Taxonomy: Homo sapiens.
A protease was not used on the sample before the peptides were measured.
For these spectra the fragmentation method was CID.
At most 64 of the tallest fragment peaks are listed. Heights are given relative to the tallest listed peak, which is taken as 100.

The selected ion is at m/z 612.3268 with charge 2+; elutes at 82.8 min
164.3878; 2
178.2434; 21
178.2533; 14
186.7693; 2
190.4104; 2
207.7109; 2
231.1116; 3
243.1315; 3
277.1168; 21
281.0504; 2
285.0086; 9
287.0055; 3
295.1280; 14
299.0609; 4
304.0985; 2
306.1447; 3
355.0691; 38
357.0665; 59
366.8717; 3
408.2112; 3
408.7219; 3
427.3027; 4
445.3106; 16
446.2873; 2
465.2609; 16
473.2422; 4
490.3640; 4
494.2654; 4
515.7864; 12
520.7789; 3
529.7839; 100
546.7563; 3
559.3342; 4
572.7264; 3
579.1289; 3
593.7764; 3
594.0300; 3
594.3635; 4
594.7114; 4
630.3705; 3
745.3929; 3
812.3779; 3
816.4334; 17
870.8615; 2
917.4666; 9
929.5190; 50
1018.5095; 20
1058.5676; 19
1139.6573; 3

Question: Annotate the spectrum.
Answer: {"295.1280": "y2 +EF", "408.2112": "y3 +L", "812.3779": "y7", "559.3342": "b5", "630.3705": "b6 +A", "745.3929": "b7 +D", "816.4334": "b8 +A", "408.7219": "b8 2+", "929.5190": "b9 +L", "465.2609": "b9 2+", "1058.5676": "b10 +E", "529.7839": "b10 2+", "277.1168": "y2-H2O", "520.7789": "b10-H2O 2+", "243.1315": "internal LE"}

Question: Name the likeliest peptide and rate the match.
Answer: RLAAFADALEF
Certainty: secure, 99%
Runners-up: none close

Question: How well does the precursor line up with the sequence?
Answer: That is an error of +3.6 ppm, since the calculated m/z is 612.3246.

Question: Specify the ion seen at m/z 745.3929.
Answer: The peak at m/z 745.3929 belongs to b7, i.e. the first 7 residues (RLAAFAD), charge 1+.

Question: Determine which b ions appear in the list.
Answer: b5, b6, b7, b8, b9 and b10.